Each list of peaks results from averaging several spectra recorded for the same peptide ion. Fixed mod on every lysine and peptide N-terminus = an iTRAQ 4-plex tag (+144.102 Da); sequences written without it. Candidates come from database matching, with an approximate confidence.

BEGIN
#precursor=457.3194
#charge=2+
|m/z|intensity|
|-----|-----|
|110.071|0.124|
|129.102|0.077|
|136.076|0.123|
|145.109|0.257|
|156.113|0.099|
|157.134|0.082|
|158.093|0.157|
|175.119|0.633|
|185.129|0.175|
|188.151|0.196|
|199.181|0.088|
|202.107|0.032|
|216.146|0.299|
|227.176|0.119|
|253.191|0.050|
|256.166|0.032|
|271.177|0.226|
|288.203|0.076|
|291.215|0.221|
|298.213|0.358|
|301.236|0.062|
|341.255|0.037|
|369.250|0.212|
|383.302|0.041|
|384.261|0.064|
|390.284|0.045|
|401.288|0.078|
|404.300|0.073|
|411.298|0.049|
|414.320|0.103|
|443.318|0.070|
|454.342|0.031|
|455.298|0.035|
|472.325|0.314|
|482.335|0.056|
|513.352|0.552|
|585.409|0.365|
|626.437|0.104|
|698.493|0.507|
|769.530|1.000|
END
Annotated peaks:
- y1, 175.119
- y2, 288.203
- y3, 401.288
- y4, 472.325
- y5, 585.409
- y6, 698.493
- b1, 216.146
- b4, 513.352
- b5, 626.437
- y1-NH3, 158.093
- y2-NH3, 271.177
- y3-NH3, 384.261
- y4-NH3, 455.298
- a1, 188.151
- a2, 301.236
- a3, 414.320
- int. LA-CO, 157.134
- int. LA, 185.129
- int. LL-CO, 199.181
- int. LL, 227.176
- int. LLA, 298.213
- int. LLAI, 411.298
- whole tag, 145.109
Putative IDs:
  ALLAILR, probability 0.99
Mods: only the fixed ones | Molecular formula: C40[13C]3H80N11[15N]O9 | Explained intensity: 68% | Order not shown by the fragments: none

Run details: The sample comes from Plasmodium falciparum. The method of fragmentation was HCD.